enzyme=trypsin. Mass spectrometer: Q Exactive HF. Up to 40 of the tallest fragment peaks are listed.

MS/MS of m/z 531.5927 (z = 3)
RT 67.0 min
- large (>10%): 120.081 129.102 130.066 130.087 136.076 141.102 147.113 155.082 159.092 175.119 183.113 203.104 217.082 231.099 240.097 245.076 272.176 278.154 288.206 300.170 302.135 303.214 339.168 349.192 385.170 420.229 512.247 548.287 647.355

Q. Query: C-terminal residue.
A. K (lysine).

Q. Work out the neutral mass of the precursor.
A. The neutral mass is 1591.756 Da, from (m/z − 1.00728) × 3.

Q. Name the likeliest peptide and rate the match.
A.
  IWTEATDEVQAAMK, probability 99%

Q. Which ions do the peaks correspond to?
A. 548.287 = y5, 147.113 = y1, 129.102 = y1-H2O, 420.229 = y4, 278.154 = y2, 300.170 = b2, 272.176 = a2, 647.355 = y6, 349.192 = y3, 245.076 = int. DE, 302.135 = int. TEA, 512.247 = b4-H2O, 159.092 = imm. W, 130.087 = y1-NH3, 203.104 = int. TE-CO, 231.099 = int. TE, 217.082 = int. TD

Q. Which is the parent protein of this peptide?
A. DNA-directed RNA polymerase subunit beta' (rpoC, A0AAJ5VCT3, Microbacterium maritypicum), residues 760 to 773.

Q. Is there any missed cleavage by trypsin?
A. Count: 0.

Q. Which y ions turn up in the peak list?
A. y1, y2, y3, y4, y5 and y6.